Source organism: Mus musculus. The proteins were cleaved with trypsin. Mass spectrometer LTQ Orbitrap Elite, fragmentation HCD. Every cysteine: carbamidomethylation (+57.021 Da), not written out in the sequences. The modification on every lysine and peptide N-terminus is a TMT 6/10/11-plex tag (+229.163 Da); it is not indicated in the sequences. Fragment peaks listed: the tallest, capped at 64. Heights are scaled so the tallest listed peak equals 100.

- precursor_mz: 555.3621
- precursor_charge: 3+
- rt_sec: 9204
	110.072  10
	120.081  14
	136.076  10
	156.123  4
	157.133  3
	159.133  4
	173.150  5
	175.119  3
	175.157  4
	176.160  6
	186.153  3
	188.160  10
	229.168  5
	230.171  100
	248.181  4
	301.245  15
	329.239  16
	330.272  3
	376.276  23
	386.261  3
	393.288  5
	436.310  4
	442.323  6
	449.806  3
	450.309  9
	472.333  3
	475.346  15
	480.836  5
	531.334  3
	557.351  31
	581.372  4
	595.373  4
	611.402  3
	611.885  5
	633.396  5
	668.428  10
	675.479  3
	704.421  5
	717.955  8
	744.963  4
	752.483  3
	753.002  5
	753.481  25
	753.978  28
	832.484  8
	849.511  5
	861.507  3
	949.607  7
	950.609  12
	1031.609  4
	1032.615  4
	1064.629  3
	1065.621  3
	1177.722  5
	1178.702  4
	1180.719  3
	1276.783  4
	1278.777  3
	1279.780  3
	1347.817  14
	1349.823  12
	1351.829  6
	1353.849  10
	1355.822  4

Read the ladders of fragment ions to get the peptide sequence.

The 3+ precursor at m/z 555.3621 corresponds to a neutral mass of 1663.064 Da.

b-ion ladder, read starting at the N-terminus, from a single proton (1.007):
b1 329.239: +328.232 = V with the terminal +229.16
b2 442.323: +113.084 = L/I
b3 557.351: +115.028 = D
b4 704.421: +147.070 = F
b5 832.484: +128.063 = Q
Step from the final b ion to the whole peptide (MH+ - H2O): 813.58 = an unresolved gap

Sequence with mass gaps: VLDFQ[gap 813.58]. L is written for L/I.

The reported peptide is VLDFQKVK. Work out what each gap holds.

K(tmt)VK(tmt) weighs 813.584, for the gap of 813.58.
Whole peptide: calculated 1663.064 Da, measured 1663.064.

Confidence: very strong, 99%
Peak labels: y1 = 376.28, y2 = 475.35, y4++ = 480.84, y6++ = 611.89, y7++ = 668.43, b1 = 329.24, b2 = 442.32, b3 = 557.35, b4 = 704.42, b5 = 832.48, b6++ = 595.37, a1 = 301.25, int FQK = 633.40, immonium F = 120.08, whole tag = 230.17